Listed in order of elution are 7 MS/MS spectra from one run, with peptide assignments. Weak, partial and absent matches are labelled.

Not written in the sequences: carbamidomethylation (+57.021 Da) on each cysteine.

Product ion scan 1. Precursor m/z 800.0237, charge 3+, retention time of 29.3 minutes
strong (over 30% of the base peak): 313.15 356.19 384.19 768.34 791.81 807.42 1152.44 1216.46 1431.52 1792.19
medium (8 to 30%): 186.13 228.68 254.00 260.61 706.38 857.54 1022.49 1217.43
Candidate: no confident match

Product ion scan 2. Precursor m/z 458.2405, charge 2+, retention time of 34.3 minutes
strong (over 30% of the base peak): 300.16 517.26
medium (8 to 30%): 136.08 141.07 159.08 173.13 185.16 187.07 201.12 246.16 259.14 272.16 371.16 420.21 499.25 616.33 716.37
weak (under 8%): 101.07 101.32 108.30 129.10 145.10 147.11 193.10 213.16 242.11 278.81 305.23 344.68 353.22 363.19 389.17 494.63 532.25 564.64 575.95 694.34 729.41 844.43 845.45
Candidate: ADIVPGSEK - 0.90
Ion assignments: 147.11: y1+ | 363.19: y3+ | 420.21: y4+ | 517.26: y5+ | 259.14: y5++ | 616.33: y6+ | 729.41: y7+ | 187.07: b2+ | 300.16: b3+ | 129.10: y1-H2O+ | 499.25: y5-H2O+ | 159.08: a2+ | 272.16: a3+ | 185.16: int IV-CO | 213.16: int IV | 242.11: int PGS | 371.16: int PGSE

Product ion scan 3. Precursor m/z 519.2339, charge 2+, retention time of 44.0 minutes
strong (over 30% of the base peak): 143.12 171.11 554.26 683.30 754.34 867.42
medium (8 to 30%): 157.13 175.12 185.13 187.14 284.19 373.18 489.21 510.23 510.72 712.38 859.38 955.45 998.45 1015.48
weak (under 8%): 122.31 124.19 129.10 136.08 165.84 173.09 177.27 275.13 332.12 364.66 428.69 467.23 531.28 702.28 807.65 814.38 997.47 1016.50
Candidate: unidentified
Some peaks fit a peptide that may have been co-isolated: AVIAESYER [z=2] - 171.11: b2+ | 175.12: y1+ | 284.19: b3+ | 554.26: y4+ | 683.30: y5+ | 754.34: y6+ | 867.42: y7+

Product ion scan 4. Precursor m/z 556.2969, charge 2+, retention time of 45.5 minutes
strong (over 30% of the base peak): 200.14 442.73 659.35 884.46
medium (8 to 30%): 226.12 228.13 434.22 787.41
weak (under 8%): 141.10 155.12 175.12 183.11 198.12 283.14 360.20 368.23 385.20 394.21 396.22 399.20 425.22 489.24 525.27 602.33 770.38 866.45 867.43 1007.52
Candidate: NIPQGLEGQR - 0.99
Ion assignments: 175.12: y1+ | 360.20: y3+ | 489.24: y4+ | 602.33: y5+ | 659.35: y6+ | 787.41: y7+ | 394.21: y7++ | 884.46: y8+ | 442.73: y8++ | 228.13: b2+ | 770.38: y7-NH3+ | 385.20: y7-H2O++ | 866.45: y8-H2O+ | 867.43: y8-NH3+ | 434.22: y8-NH3++ | 200.14: a2+ | 198.12: int PQ-CO | 226.12: int PQ | 283.14: int PQG | 396.22: int IPQG | 525.27: int PQGLE

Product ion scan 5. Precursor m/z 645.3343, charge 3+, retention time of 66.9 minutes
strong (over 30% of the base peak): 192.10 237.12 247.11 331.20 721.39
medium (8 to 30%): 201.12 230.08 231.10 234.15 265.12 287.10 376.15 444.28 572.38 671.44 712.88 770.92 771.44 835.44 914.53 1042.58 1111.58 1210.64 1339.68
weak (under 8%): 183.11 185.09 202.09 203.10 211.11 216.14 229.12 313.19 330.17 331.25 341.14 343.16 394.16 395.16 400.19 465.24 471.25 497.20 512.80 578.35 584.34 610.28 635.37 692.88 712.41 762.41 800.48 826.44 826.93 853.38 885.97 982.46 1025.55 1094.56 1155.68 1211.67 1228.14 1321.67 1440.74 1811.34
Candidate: YTEVGDNLQNEVKIPSK - 0.99
Ion assignments: 234.15: y2+ | 331.20: y3+ | 444.28: y4+ | 572.38: y5+ | 671.44: y6+ | 800.48: y7+ | 914.53: y8+ | 1042.58: y9+ | 1155.68: y10+ | 578.35: y10++ | 635.37: y11++ | 692.88: y12++ | 721.39: y13++ | 770.92: y14++ | 835.44: y15++ | 885.97: y16++ | 265.12: b2+ | 394.16: b3+ | 216.14: y2-H2O+ | 313.19: y3-H2O+ | 1025.55: y9-NH3+ | 512.80: y9-H2O++ | 712.88: y13-NH3++ | 762.41: y14-NH3++ | 826.44: y15-H2O++ | 826.93: y15-NH3++ | 247.11: b2-H2O+ | 376.15: b3-H2O+ | 237.12: a2+ | 185.09: int PS | 201.12: int EV-CO | 203.10: int TE-CO | 211.11: int EV-H2O | 229.12: int EV | 231.10: int TE | 287.10: int GDN | 330.17: int TEV | 343.16: int DNL | 400.19: int GDNL

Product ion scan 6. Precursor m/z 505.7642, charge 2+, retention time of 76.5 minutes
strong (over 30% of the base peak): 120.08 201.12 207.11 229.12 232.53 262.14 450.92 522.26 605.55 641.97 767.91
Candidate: VELFPYDK - 0.50; or something unlisted - 0.50
Ion assignments: 262.14: y2+ | 522.26: y4+ | 229.12: b2+ | 201.12: a2+ | 120.08: immonium F

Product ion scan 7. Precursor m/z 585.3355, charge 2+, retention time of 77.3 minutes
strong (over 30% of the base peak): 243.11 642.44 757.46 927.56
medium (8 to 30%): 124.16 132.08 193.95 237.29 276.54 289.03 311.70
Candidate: NQGLDAVILAR - 0.85; or something unlisted - 0.15
Ion assignments: 642.44: y6+ | 757.46: y7+ | 927.56: y9+ | 243.11: b2+

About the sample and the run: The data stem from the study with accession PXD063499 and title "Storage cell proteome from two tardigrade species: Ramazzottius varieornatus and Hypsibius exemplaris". Organisms in this study: Ramazzottius varieornatus and Hypsibius exemplaris. Sample conditions: material: storage cells; treatment: starved 48 h. Protease used: trypsin. Mass spectrometer: Orbitrap Exploris 480. Fragmentation method: HCD.